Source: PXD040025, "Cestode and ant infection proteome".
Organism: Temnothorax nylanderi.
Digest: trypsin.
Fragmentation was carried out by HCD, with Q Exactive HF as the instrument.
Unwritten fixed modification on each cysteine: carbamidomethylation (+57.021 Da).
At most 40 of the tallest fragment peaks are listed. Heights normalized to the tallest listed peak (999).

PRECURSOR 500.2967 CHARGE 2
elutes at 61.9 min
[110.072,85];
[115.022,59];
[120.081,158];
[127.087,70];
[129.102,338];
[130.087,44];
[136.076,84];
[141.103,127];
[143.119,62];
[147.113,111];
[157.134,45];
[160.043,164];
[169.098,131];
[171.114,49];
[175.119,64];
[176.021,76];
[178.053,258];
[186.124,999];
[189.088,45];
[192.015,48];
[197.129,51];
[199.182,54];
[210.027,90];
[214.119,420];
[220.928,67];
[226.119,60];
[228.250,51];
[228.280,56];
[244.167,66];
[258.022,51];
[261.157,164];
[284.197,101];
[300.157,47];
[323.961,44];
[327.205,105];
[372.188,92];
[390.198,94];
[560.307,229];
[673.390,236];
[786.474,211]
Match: NVILGIENK, very high, 99%
Molecular formula: C44H78N12O14
Calculated mass: 998.5760 Da
Precursor mass error: +2.8 ppm
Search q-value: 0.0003
Precursor neutral mass: 998.579 Da
Residues the ladder does not order: N1-V2, G5-I6
Ions assigned: 129.102 [y1-H2O], 130.087 [y1-NH3], 143.119 [internal LG-CO], 147.113 [y1], 171.114 [internal LG], 186.124 [a2], 214.119 [b2], 261.157 [y2], 284.197 [internal ILG], 300.157 [internal GIE], 327.205 [b3], 372.188 [y3-H2O], 390.198 [y3], 560.307 [y5], 673.390 [y6], 786.474 [y7]